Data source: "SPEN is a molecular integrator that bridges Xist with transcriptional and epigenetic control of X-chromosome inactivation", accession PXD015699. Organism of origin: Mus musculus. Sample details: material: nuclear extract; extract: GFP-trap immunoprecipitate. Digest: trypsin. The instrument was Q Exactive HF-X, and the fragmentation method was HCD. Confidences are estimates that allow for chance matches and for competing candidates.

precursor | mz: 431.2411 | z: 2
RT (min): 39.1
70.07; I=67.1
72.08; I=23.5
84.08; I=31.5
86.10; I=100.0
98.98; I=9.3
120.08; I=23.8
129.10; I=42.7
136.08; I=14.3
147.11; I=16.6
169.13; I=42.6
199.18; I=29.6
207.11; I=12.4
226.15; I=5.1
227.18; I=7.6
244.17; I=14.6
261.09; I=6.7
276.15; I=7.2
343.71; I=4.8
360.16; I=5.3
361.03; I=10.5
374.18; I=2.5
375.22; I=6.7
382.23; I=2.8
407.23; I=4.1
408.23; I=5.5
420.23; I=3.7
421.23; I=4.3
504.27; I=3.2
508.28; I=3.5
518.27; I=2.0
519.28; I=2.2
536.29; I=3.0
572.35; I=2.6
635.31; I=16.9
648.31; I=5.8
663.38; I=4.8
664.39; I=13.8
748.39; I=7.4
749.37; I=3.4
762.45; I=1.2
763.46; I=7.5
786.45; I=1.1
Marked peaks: 147.11 -> y1, 276.15 -> y2, 375.22 -> y3, 504.27 -> y4, 635.31 -> y5, 748.39 -> y6, 227.18 -> b2, 129.10 -> y1-18, 199.18 -> a2, 360.16 -> int MEV, 374.18 -> int LME, 72.08 -> immonium V, 84.08 -> immonium K-17, 86.10 -> immonium L/I
Ranked matches:
1. ILMEVEK (99%)
Elemental formula: C38H68N8O12S; Theoretical neutral mass: 860.4677 Da; Bonds covered: 6 of 6; Order not fixed by the main ion series: none